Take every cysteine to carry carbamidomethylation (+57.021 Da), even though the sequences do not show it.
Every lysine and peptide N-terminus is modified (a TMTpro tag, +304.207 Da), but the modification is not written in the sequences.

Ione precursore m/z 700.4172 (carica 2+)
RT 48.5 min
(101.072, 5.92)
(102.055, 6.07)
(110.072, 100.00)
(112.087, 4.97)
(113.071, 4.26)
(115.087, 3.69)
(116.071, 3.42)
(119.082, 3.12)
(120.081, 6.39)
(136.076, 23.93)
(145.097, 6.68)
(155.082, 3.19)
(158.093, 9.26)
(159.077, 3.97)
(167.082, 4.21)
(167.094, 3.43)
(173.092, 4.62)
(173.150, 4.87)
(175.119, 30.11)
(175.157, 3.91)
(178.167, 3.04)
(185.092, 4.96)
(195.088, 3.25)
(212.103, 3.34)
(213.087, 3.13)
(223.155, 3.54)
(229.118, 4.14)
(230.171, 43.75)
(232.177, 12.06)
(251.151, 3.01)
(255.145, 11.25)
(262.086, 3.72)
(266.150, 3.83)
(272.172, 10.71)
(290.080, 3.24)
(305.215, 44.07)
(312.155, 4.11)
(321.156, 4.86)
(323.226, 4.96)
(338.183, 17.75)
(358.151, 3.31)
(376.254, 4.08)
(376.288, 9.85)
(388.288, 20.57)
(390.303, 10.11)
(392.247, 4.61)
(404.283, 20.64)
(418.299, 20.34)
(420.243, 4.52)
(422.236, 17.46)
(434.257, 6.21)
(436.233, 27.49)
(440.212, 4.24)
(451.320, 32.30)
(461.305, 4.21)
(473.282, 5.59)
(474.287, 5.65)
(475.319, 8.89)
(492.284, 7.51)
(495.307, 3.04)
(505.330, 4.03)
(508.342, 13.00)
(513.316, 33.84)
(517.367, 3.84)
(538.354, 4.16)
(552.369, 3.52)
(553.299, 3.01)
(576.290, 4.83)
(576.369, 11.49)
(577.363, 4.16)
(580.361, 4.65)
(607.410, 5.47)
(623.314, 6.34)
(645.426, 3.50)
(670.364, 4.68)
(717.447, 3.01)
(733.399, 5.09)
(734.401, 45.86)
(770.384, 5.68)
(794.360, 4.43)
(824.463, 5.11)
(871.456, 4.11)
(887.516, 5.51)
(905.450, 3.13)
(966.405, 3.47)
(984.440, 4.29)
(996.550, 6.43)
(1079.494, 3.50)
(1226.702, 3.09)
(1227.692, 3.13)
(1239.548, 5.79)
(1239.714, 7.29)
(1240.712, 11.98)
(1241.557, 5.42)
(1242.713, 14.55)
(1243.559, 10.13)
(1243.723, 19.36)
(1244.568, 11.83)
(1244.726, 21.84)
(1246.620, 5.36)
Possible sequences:
1. VATPVDQIPR - high, 98%
Elemental formula: C56[13C]7H107N15[15N]2O18
Error: +3.1 ppm
Measured neutral mass: 1398.820 Da
Residues whose order the peaks leave open: P4-D6, Q7-I8
Labelled peaks:
101.072,imm Q
112.087,imm R-17
158.093,y1-17
175.119,y1
255.145,y2-17
272.172,y2
305.215,whole tag
376.288,a1
404.283,b1
475.319,b2
495.307,y4-18
513.316,y4
576.369,b3
824.463,y7
887.516,b6
996.550,y9

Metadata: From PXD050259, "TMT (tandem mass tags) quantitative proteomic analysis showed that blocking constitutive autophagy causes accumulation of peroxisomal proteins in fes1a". The sample is from Arabidopsis thaliana. Protein digestion was performed with trypsin. Note that the data were acquired on Q Exactive HF with HCD fragmentation.